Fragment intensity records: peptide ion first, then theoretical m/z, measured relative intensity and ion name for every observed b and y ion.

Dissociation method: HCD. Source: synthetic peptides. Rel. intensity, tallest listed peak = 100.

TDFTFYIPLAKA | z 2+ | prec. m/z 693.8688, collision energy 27
217.08 [35] <b2>;
218.15 [17] <y2>;
289.19 [10] <y3>;
364.15 [27] <b3>;
465.20 [18] <b4>;
499.32 [100] <y5>;
512.30 [12] <y9^2>;
612.27 [9] <b5>;
612.41 [17] <y6>;
775.47 [48] <y7>;
888.41 [7] <b7>;
922.54 [55] <y8>;
1023.59 [43] <y9>;
1170.66 [15] <y10>

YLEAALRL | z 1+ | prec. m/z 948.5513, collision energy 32
277.15 [41] <b2>;
288.20 [10] <y2>;
406.20 [46] <b3>;
472.32 [11] <y4>;
477.23 [34] <b4>;
543.36 [100] <y5>;
548.27 [41] <b5>;
661.36 [18] <b6>;
817.46 [50] <b7>

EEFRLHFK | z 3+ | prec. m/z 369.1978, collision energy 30
147.11 [78] <y1>;
216.12 [20] <y3^2>;
259.09 [1] <b2>;
272.67 [6] <y4^2>;
294.18 [100] <y2>;
350.72 [37] <y5^2>;
406.71 [9] <b6^2>;
424.25 [77] <y6^2>;
431.24 [33] <y3>;
480.24 [38] <b7^2>;
488.77 [21] <y7^2>;
544.32 [7] <y4>;
562.26 [5] <b4>;
812.40 [2] <b6>

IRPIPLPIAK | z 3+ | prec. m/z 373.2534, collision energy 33
147.11 [11] <y1>;
214.65 [8] <y4^2>;
218.15 [33] <y2>;
240.67 [2] <b4^2>;
270.19 [7] <b2>;
271.19 [1] <y5^2>;
289.19 [9] <b5^2>;
331.23 [9] <y3>;
367.25 [6] <b3>;
428.29 [40] <y4>;
480.33 [100] <b4>;
541.37 [2] <y5>;
577.38 [1] <b5>;
638.42 [3] <y6>;
690.47 [4] <b6>

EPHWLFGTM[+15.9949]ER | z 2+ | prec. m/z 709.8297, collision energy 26
175.12 [4] <y1>;
364.16 [9] <b3>;
550.24 [3] <b4>;
596.78 [100] <y9^2>;
609.27 [13] <y5>;
645.31 [30] <y10^2>;
663.32 [2] <b5>;
756.33 [23] <y6>;
810.39 [1] <b6>;
869.42 [28] <y7>;
1055.50 [20] <y8>;
1192.56 [3] <y9>

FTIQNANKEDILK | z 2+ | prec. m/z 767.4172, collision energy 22
147.11 [56] <y1>;
249.12 [29] <b2>;
260.20 [63] <y2>;
373.28 [37] <y3>;
488.31 [24] <y4>;
490.27 [22] <b4>;
581.28 [15] <b10^2>;
586.82 [51] <y10^2>;
604.31 [18] <b5>;
637.82 [24] <b11^2>;
643.36 [100] <y11^2>;
693.88 [31] <y12^2>;
859.49 [28] <y7>;
930.53 [29] <y8>;
1044.57 [62] <y9>;
1046.53 [25] <b9>;
1161.55 [44] <b10>;
1172.63 [43] <y10>;
1274.64 [56] <b11>;
1387.72 [56] <b12>

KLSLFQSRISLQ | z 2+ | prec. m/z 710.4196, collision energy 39
147.08 [45] <y1>;
242.19 [21] <b2>;
260.16 [9] <y2>;
329.22 [9] <b3>;
442.30 [4] <b4>;
460.28 [2] <y4>;
480.78 [5] <b8^2>;
580.84 [5] <b10^2>;
589.37 [2] <b5>;
616.38 [7] <y5>;
703.41 [25] <y6>;
717.43 [2] <b6>;
804.46 [7] <b7>;
831.47 [37] <y7>;
978.54 [57] <y8>;
1091.62 [23] <y9>;
1178.65 [100] <y10>;
1291.74 [29] <y11>

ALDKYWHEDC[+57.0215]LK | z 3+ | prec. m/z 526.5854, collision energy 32
147.11 [27] <y1>;
185.13 [29] <b2>;
260.20 [8] <y2>;
300.16 [6] <b3>;
401.18 [25] <y6^2>;
420.23 [20] <y3>;
428.25 [2] <b4>;
457.73 [6] <b7^2>;
494.22 [9] <y7^2>;
522.25 [2] <b8^2>;
535.25 [20] <y4>;
575.75 [27] <y8^2>;
579.76 [8] <b9^2>;
591.31 [6] <b5>;
639.80 [42] <y9^2>;
659.78 [6] <b10^2>;
664.30 [41] <y5>;
697.31 [100] <y10^2>;
716.32 [1] <b11^2>;
753.86 [17] <y11^2>;
777.39 [4] <b6>;
801.36 [40] <y6>;
914.45 [1] <b7>;
987.44 [24] <y7>;
1150.50 [17] <y8>

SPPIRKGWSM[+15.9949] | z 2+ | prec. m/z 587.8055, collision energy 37
166.05 [39] <y1>;
185.09 [50] <b2>;
253.09 [28] <y2>;
282.14 [7] <b3>;
461.77 [11] <b8^2>;
495.76 [26] <y8^2>;
505.28 [4] <b9^2>;
544.29 [43] <y9^2>;
551.33 [6] <b5>;
624.28 [6] <y5>;
679.42 [7] <b6>;
736.45 [7] <b7>;
780.38 [7] <y6>;
893.47 [11] <y7>;
922.53 [9] <b8>;
990.52 [100] <y8>;
1009.56 [4] <b9>

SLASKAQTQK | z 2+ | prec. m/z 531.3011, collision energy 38
147.11 [80] <y1>;
201.12 [100] <b2>;
272.16 [20] <b3>;
275.17 [19] <y2>;
376.22 [22] <y3>;
395.72 [19] <y7^2>;
431.24 [34] <y8^2>;
504.28 [21] <y4>;
575.31 [61] <y5>;
686.38 [13] <b7>;
703.41 [17] <y6>;
790.44 [50] <y7>;
861.48 [82] <y8>

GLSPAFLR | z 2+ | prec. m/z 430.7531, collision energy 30
171.11 [40] <b2>;
175.12 [12] <y1>;
258.14 [12] <b3>;
288.20 [7] <y2>;
302.18 [93] <y5^2>;
345.70 [16] <y6^2>;
435.27 [39] <y3>;
506.31 [58] <y4>;
603.36 [100] <y5>;
690.39 [67] <y6>